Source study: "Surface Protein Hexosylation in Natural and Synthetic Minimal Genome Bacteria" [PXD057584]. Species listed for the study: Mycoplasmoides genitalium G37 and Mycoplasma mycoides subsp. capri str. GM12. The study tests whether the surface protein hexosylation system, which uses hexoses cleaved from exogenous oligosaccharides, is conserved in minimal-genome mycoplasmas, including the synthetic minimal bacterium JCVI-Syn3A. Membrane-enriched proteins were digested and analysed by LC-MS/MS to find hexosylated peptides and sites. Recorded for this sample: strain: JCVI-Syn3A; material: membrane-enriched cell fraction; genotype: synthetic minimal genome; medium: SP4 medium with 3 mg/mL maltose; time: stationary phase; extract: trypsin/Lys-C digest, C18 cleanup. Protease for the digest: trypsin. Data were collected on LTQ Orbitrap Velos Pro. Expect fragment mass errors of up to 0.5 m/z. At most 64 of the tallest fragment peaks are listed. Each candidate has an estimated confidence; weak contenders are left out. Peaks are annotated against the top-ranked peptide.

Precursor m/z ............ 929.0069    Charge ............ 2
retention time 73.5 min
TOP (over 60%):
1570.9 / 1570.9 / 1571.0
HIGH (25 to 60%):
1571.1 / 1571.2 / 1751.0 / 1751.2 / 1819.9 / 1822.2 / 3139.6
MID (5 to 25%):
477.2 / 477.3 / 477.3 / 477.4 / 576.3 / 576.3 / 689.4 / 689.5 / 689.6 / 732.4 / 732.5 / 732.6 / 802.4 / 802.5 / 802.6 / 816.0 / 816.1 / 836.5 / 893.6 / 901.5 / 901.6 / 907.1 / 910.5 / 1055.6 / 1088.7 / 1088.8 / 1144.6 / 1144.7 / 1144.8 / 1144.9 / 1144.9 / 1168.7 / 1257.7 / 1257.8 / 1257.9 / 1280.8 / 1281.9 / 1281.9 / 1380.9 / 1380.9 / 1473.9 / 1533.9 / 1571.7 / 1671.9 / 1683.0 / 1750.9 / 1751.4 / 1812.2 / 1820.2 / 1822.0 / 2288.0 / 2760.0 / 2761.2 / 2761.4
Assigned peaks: 477.3: y5, 576.3: y6, 689.5: y7, 802.5: y8, 901.6: y9, 1144.7: y11, 1257.8: y12, 1473.9: y14, 1571.0: y15, 1671.9: y16, 836.5: y16(2+), 1055.6: b9, 1168.7: b10, 1281.9: b11, 1380.9: b12, 1683.0: b16
Possible identities:
1. (cam)-KTPSEINEVLLVGGSTR	favoured
2. K(cam)TPSEINEVLLVGGSTR	outside chance